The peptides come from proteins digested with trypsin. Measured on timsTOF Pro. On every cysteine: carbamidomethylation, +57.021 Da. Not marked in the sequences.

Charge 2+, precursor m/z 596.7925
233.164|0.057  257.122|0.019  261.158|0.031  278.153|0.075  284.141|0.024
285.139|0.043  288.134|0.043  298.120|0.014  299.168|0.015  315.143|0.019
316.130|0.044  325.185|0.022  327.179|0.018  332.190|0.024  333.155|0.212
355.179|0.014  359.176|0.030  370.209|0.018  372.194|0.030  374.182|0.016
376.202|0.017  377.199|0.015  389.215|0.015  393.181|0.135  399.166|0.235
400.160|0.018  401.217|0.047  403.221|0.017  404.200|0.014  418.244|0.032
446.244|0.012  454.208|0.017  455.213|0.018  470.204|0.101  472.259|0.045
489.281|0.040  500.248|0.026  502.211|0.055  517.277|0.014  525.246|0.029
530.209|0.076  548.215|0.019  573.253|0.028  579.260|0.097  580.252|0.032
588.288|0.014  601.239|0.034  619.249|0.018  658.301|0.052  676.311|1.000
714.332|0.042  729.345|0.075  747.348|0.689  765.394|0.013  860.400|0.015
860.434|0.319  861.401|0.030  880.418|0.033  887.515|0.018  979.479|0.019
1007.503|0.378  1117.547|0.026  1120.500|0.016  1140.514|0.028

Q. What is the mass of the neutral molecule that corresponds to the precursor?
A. Applying (m/z − 1.00728) × 2 yields 1191.570 Da.

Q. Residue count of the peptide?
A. The peptide is 10 residues long.

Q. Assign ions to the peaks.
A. y2 278.153 | y3 393.181 | y4 579.260 | y5 676.311 | y6 747.348 | y6 2+ 374.182 | y7 860.434 | y8 1007.503 | b3 333.155 | b4 446.244 | b5 517.277 | y5-H2O 658.301 | y6-H2O 729.345 | y9-H2O 1117.547 | b3-H2O 315.143 | b3-NH3 316.130 | b5-NH3 500.248 | a4 418.244 | a5 489.281 | p-NH3 2+ 588.288 | int. FL-CO 233.164 | int. FL 261.158 | int. PW 284.141 | int. APW 355.179 | int. QFL 389.215 | int. PWD 399.166 | int. APWD 470.204 | int. PWDM 530.209

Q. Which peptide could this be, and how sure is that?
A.
1. GQFLAPWDMK - 99%